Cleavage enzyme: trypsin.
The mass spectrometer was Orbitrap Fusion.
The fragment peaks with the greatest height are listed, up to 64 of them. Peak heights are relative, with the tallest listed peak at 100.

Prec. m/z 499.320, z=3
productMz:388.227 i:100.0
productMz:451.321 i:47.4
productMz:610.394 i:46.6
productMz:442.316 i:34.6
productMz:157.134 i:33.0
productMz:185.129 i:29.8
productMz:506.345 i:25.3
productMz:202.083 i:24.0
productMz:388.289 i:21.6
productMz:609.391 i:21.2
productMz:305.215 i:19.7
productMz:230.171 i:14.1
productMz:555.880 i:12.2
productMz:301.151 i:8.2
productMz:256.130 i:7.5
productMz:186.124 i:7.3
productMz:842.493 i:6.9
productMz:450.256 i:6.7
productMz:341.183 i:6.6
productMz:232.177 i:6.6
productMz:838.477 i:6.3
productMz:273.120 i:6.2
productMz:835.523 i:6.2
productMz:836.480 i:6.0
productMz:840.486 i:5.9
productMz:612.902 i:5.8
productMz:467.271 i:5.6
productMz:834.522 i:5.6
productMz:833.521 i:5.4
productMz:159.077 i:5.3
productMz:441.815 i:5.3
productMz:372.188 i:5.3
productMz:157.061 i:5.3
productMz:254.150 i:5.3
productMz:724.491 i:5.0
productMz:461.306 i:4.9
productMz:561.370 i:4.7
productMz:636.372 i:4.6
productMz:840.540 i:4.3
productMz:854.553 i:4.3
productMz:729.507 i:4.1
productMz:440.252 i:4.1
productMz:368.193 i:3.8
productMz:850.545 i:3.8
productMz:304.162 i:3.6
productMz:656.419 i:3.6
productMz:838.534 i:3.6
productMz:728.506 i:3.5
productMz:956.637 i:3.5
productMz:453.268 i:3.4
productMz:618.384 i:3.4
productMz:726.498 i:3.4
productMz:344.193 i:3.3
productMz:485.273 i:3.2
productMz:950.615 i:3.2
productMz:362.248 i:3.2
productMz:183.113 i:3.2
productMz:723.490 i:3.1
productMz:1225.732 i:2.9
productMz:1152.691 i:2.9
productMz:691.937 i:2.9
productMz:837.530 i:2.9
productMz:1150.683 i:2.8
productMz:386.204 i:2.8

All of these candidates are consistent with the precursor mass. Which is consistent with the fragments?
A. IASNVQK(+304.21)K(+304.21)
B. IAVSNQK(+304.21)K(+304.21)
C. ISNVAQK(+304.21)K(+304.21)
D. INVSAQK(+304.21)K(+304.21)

Choice A (IASNVQK(+304.21)K(+304.21)).

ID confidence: very high, 99%
Fragment annotation: a2 = 157.13; b2 = 185.13; b3-H2O = 254.15; internal ASN = 273.12; internal SNV = 301.15; tag ion = 305.22; b4-H2O = 368.19; internal ASNV = 372.19; b4 = 386.20; y2(2+) = 442.32; y1 = 451.32; b5 = 485.27; y3(2+) = 506.35; y4(2+) = 555.88; y5(2+) = 612.90; y6(2+) = 656.42; y7(2+) = 691.94